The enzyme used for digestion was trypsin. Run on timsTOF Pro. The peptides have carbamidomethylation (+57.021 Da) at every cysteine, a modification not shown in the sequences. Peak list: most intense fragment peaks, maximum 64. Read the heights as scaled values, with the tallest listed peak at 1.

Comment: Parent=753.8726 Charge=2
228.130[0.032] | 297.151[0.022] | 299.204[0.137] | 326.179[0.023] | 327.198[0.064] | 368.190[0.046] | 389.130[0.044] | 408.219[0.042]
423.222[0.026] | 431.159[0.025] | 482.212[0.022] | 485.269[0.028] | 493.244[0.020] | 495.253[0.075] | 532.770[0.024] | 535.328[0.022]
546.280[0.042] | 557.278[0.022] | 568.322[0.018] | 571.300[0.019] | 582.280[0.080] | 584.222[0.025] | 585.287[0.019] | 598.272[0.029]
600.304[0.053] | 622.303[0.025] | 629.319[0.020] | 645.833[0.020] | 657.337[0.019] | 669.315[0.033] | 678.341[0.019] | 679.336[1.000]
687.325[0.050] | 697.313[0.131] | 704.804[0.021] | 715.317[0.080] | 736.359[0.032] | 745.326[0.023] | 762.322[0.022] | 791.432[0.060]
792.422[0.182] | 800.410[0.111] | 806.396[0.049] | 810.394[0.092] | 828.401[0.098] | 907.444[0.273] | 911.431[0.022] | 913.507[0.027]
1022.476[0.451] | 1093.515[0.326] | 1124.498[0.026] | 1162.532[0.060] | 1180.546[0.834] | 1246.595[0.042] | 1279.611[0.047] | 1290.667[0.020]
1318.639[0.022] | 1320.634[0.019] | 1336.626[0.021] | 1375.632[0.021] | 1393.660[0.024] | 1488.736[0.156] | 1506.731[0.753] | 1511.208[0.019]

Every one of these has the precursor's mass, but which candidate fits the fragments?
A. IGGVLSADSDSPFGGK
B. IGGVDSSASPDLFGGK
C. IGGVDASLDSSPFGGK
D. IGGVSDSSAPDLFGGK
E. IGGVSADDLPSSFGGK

E. Ion types: b and y; matched: 9 for A, 9 for B, 12 for C, 9 for D and 19 for E.

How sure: 99%
Annotated peaks: y4 408.219; y5 495.253; y6 582.280; y7 679.336; y8 792.422; y9 907.444; y10 1022.476; y11 1093.515; y12 1180.546; y13 1279.611; y14 1336.626; y15 1393.660; b3 228.130; b4 327.198; b6 485.269; b7 600.304; b8 715.317; b9 828.401; b13 1246.595; y12-H2O 1162.532; y14-H2O 1318.639; y15-H2O 1375.632; b8-H2O 697.313; b9-H2O 810.394; a4 299.204; a8 687.325; a9 800.410; p 1506.731; internal-SADD 389.130